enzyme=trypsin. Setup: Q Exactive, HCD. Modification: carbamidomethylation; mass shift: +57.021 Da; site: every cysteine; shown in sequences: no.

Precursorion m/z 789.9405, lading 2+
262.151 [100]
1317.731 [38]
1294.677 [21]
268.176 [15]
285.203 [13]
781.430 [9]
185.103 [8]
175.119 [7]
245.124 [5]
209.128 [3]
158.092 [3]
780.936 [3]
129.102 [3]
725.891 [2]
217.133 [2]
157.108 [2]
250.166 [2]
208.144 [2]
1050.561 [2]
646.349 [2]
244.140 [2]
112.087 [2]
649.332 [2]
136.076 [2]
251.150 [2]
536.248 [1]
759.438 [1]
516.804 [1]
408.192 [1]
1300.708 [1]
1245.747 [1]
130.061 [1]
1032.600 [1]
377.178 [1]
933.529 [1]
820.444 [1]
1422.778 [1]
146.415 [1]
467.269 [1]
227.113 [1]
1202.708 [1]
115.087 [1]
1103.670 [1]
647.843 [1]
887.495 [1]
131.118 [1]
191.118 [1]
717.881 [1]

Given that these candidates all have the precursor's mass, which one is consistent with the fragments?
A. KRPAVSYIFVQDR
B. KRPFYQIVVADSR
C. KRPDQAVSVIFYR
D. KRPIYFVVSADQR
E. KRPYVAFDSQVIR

Best fit: B
Matched b and y ions stand at 5 for A, 18 for B, 5 for C, 5 for D and 6 for E.

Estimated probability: 0.99
Peak assignments: 262.15 y2 | 1317.73 b11 | 1294.68 y11 | 268.18 b2-NH3 | 285.20 b2 | 781.43 prec-NH3++ | 175.12 y1 | 245.12 y2-NH3 | 158.09 y1-NH3 | 780.94 prec-H2O++ | 725.89 y12++ | 157.11 y1-H2O | 1050.56 y9 | 646.35 y6 | 244.14 y2-H2O | 112.09 imm R-NH3 | 649.33 int(PFYQI) | 136.08 imm Y | 536.25 int(PFYQ) | 759.44 y7 | 516.80 b8++ | 408.19 int(PFY) | 1300.71 b11-NH3 | 1032.60 b8 | 377.18 y3 | 933.53 b7 | 820.44 b6 | 467.27 b7++ | 1202.71 b10 | 647.84 y11++ | 887.50 y8